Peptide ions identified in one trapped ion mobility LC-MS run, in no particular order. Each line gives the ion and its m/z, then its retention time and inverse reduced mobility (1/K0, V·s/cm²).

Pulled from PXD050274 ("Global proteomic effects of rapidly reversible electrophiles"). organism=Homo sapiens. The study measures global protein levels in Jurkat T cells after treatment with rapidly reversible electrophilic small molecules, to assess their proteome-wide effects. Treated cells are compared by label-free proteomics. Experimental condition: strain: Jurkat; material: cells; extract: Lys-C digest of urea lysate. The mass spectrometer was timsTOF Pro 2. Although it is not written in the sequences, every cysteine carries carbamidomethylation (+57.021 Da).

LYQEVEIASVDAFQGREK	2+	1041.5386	34.3	1.273
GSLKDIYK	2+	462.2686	21.3	0.814
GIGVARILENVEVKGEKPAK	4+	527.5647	31.1	0.833
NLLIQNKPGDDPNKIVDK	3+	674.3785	25.9	0.929
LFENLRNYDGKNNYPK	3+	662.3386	27.2	0.930
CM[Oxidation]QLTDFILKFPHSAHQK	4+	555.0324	34.5	0.833
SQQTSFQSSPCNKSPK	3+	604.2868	16.3	0.884
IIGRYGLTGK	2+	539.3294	22.8	0.912
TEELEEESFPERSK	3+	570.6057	24.0	0.861
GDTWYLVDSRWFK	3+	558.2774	41.7	0.826
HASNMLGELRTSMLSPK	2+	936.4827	32.2	1.224
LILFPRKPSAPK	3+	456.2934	26.1	0.812
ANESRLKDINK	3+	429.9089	14.8	0.717
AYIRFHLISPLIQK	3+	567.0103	35.9	0.842
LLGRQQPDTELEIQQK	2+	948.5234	26.4	1.129
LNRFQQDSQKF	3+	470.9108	22.4	0.714
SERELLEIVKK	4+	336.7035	26.6	0.707
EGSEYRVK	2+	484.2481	13.9	0.809
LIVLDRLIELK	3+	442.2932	41.9	0.784
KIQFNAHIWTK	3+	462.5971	28.3	0.789
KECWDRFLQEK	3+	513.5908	28.3	0.776
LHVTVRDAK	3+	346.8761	15.8	0.714
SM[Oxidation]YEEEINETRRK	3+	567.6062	18.5	0.801
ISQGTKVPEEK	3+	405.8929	15.4	0.742
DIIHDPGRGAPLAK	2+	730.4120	23.8	1.025
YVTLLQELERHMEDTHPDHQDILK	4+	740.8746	39.9	0.973
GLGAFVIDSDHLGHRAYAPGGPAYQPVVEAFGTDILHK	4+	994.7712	41.5	1.153
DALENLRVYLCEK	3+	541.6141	39.9	0.814
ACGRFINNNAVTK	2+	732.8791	19.9	1.021
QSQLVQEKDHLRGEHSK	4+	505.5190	15.3	0.810
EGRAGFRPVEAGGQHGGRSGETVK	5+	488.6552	15.8	0.824
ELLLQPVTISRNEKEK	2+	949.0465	28.8	1.208
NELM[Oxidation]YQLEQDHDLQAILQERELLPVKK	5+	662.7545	39.4	0.894
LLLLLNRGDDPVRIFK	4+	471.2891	39.5	0.816
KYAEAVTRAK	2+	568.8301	13.1	0.907
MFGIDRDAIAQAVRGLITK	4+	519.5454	45.9	0.837
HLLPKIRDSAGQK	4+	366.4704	18.2	0.738
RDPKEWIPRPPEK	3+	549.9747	24.4	0.856
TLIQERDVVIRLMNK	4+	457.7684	34.7	0.778
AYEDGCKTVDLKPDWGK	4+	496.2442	26.7	0.852
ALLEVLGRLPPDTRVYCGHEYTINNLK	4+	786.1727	37.4	1.016
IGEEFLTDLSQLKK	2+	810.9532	39.3	1.099
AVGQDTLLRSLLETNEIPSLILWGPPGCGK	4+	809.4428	54.6	1.012
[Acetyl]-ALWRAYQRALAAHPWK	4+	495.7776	41.0	0.782
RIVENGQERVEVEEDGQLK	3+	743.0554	22.7	0.978
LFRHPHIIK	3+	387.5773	18.5	0.740